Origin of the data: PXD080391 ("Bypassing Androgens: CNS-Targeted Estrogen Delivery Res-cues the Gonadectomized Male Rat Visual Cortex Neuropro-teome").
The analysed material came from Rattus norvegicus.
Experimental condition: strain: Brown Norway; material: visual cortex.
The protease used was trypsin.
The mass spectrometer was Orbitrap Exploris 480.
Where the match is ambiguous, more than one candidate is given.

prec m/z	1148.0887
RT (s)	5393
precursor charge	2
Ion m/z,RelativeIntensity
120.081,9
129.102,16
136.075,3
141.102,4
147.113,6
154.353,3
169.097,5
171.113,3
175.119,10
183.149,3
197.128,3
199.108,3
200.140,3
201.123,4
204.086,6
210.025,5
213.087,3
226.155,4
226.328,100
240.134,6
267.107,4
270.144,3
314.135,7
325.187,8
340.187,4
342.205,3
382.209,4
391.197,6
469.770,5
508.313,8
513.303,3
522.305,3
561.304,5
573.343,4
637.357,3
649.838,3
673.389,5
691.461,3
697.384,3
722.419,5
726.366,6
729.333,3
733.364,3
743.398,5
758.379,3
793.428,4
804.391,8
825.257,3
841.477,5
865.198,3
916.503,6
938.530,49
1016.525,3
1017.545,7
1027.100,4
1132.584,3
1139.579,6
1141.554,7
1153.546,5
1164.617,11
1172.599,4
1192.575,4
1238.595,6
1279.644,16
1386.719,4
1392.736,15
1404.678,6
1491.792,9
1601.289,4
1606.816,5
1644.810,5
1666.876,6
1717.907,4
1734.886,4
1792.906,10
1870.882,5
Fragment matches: 1279.64: y11, 1392.74: y12, 1164.62: y10, 175.12: y1, 1491.79: y13, 120.08: imm F, 804.39: b7, 1017.55: y9, 1139.58: precursor-NH3 2+, 391.20: b3, 916.50: y8, 841.48: y7-H2O, 561.30: b5, 1606.82: y14, 722.42: y6, 1734.89: y15, 136.08: imm Y, 522.31: y4
Potential peptides:
1) KFDLGQDVIDFTGHSLALYR - high
PTMs: none | Chemical formula: C105H159N27O31 | Error: -2.9 ppm | Explained intensity: 25% | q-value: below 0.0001 | Protein match: Rab GDP dissociation inhibitor beta (Gdi2, P50399) | Observed mass: 2294.163 Da | Order taken from the database: K1-D3, L4-G5, G13-H14, S15-L16, A17-Y19